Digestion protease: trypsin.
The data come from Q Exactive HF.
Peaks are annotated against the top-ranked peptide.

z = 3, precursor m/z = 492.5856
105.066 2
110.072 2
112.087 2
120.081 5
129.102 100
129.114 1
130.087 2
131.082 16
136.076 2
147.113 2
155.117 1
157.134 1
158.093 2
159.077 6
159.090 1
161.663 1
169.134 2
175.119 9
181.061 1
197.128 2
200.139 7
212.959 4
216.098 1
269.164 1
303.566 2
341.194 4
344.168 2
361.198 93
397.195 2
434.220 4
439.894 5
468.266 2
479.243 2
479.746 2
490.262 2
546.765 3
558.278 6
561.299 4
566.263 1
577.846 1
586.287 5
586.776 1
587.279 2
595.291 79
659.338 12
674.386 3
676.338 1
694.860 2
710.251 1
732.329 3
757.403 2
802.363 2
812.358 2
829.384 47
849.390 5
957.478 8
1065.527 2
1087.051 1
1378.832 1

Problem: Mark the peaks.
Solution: 175.119 is y1 +R, 361.198 is y2 +W, 849.390 is y6, 546.765 is y8 2+ +SR, 595.291 is y9 2+ +P, 397.195 is y9 3+, 659.338 is y10 2+ +K, 439.894 is y10 3+, 694.860 is y11 2+ +A, 159.077 is b2 +SA, 558.278 is b10 2+, 158.093 is y1-NH3, 344.168 is y2-NH3, 586.287 is y9-H2O 2+, 586.776 is y9-NH3 2+, 269.164 is b3-H2O, 131.082 is a2, 200.139 is int AK, 341.194 is int PSR, 112.087 is immonium R-NH3, 120.081 is immonium F, 129.114 is immonium R, 159.090 is immonium W, 587.279 is y9-NH3 2+ isotope

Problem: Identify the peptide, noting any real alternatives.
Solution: SAKPSRPEFDWR
Probability correct: 99%